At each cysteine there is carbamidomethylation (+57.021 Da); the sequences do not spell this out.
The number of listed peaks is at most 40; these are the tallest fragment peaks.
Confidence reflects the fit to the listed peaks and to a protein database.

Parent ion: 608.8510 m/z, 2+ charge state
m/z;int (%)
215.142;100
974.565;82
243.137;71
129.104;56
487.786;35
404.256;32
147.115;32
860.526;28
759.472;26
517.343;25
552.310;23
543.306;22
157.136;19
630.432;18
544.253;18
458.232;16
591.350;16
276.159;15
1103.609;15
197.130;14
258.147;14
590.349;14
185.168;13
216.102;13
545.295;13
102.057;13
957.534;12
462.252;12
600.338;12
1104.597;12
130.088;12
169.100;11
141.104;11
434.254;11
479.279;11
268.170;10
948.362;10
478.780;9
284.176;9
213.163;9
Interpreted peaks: 147.115: y1 +K, 276.159: y2 +E, 404.256: y3 +K, 517.343: y4 +I, 630.432: y5 +I, 759.472: y6 +E, 860.526: y7 +T, 974.565: y8 +N, 487.786: y8(2+), 1103.609: y9 +E, 552.310: y9(2+), 243.137: b2 +LE, 458.232: b4 +NT, 129.104: y1-18, 130.088: y1-17, 258.147: y2-18, 957.534: y8-17, 478.780: y8-18(2+), 543.306: y9-18(2+), 215.142: a2, 600.338: precursor-17(2+), 216.102: internal NT, 102.057: immonium E, 479.279: y8-18(2+) isotope
Proposed peptide: LENTEIIKEK (prob. 99%)
Modified residues: none | Theoretical neutral mass: 1215.6711 Da | Bond coverage: 9 of 9 | Protein: Daptomycin-sensing surface protein LiaX (liaX, A0AAW9JQL8) | Position in protein: 483-492

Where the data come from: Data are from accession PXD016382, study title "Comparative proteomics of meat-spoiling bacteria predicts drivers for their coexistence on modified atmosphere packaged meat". Conditions of this sample: material: bacterial cells; medium: meat simulation medium; time: exponential growth phase. Digestion of the proteins employed trypsin. The mass spectrometer used was Q Exactive HF-X, with HCD as the fragmentation method.